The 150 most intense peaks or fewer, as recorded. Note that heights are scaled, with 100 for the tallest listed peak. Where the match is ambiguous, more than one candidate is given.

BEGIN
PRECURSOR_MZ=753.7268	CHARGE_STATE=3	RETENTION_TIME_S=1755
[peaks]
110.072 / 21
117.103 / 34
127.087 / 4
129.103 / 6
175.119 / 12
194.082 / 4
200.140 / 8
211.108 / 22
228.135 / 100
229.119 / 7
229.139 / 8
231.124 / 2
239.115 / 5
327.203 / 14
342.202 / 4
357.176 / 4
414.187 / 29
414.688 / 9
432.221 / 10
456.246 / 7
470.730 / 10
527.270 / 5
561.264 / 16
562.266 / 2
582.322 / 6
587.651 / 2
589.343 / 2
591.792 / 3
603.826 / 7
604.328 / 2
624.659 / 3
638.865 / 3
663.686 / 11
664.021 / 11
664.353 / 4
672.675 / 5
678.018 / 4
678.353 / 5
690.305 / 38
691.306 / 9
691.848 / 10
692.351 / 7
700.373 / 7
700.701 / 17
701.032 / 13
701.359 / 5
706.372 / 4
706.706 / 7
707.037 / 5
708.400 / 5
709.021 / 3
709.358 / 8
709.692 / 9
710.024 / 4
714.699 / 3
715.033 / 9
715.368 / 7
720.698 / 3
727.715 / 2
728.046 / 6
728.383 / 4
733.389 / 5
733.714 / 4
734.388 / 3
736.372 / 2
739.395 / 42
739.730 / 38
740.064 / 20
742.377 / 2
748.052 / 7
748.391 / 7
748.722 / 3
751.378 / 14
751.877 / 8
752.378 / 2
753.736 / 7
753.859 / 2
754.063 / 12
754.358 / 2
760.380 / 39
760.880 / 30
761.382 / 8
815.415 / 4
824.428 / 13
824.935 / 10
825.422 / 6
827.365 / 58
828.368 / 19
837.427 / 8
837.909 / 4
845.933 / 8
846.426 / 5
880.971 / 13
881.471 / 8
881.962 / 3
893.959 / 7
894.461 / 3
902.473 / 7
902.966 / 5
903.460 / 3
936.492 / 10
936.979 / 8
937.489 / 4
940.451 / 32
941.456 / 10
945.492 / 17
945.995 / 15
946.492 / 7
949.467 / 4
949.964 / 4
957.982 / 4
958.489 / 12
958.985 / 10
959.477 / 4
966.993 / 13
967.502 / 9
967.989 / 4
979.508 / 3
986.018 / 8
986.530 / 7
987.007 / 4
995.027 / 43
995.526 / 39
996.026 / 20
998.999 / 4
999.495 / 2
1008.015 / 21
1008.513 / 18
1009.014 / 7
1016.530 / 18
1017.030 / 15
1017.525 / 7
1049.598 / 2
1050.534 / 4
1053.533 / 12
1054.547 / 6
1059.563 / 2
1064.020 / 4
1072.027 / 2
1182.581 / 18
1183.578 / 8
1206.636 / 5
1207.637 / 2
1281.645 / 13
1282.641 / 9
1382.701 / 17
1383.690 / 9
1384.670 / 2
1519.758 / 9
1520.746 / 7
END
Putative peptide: VQVELK(carb)HTVEILHEEQER (prob. 0.90)
Theoretical neutral mass: 2258.1655 Da; Error: -3.1 ppm; Explained intensity: 56%; Cleavages seen: 15 of 17; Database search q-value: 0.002; Precursor neutral mass: 2258.159 Da
Identified fragments:
110.072,Imm-H
175.119,y1
200.140,a2
211.108,b2-NH3
228.135,b2
229.119,internal VE
229.139,b2 isotope
239.115,internal HT
327.203,b3
342.202,internal VEL
357.176,internal QVE
414.187,y6²⁺
414.688,y6²⁺ isotope
432.221,y3
456.246,b4
470.730,y7²⁺
527.270,y8²⁺
561.264,y4
562.266,y4 isotope
591.792,y9²⁺
603.826,b10²⁺
604.328,b10²⁺ isotope
678.018,y16³⁺
678.353,y16³⁺ isotope
690.305,y5
691.306,y5 isotope
691.848,y11²⁺
692.351,y11²⁺ isotope
708.400,b12-NH3²⁺
748.052,precursor-NH3³⁺
748.391,precursor-NH3³⁺ isotope
748.722,precursor-NH3³⁺ 2nd isotope
751.378,y12-H2O²⁺
751.877,y12-H2O²⁺ isotope
752.378,y12-H2O²⁺ 2nd isotope
753.736,precursor³⁺
760.380,y12²⁺
760.880,y12²⁺ isotope
761.382,y12²⁺ 2nd isotope
827.365,y6
828.368,y6 isotope
845.933,y13²⁺
893.959,y14-NH3²⁺
894.461,y14-NH3²⁺ isotope
902.473,y14²⁺
940.451,y7
941.456,y7 isotope
957.982,y15-H2O²⁺
958.489,y15-NH3²⁺
958.985,y15-NH3²⁺ isotope
966.993,y15²⁺
967.502,y15²⁺ isotope
1008.015,y16-NH3²⁺
1008.513,y16-NH3²⁺ isotope
1009.014,y16-NH3²⁺ 2nd isotope
1016.530,y16²⁺
1017.030,y16²⁺ isotope
1017.525,y16²⁺ 2nd isotope
1053.533,y8
1182.581,y9
1183.578,y9 isotope
1281.645,y10
1282.641,y10 isotope
1382.701,y11
1519.758,y12

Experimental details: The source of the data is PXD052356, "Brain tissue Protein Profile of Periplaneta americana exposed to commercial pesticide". Derived from Periplaneta americana. Recorded for this sample: material: brain tissue; treatment: commercial pesticide (Laxman Rekha). Cleaved with trypsin. These are HCD spectra acquired on Q Exactive.